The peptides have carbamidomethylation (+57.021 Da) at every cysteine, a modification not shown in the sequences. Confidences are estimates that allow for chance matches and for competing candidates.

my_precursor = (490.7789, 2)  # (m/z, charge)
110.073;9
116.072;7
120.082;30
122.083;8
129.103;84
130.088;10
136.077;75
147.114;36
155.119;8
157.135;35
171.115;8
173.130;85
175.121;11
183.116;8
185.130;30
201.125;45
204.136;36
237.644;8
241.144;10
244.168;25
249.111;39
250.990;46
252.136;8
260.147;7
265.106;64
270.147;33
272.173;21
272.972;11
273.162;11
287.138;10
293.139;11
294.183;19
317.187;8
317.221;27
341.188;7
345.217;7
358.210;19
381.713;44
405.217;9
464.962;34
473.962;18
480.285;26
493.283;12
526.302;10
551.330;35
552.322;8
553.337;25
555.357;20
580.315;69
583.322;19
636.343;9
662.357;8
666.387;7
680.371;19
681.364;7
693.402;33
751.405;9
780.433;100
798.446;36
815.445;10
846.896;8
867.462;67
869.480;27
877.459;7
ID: LSSLSAQFK 0.99
Modifications: none | Calculated monoisotopic mass: 979.5338 Da | Precursor mass error: +9.6 ppm | Protein: Ubiquitin conjugation factor E4 B (UBE4B, O95155) | Taxon: Homo sapiens
Ions assigned: immonium F (120.082); y1-H2O (129.103); y1-NH3 (130.088); y1 (147.114); a2 (173.130); b2-H2O (183.116); b2 (201.125); b3-H2O (270.147); internal-SAQ (287.138); y2 (294.183); y7-H2O²⁺ (381.713); y3-NH3 (405.217); y4 (493.283); y5 (580.315); y6 (693.402); y7 (780.433); y8 (867.462)

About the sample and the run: The material is from Homo sapiens. Tandem mass spectra were obtained by HCD.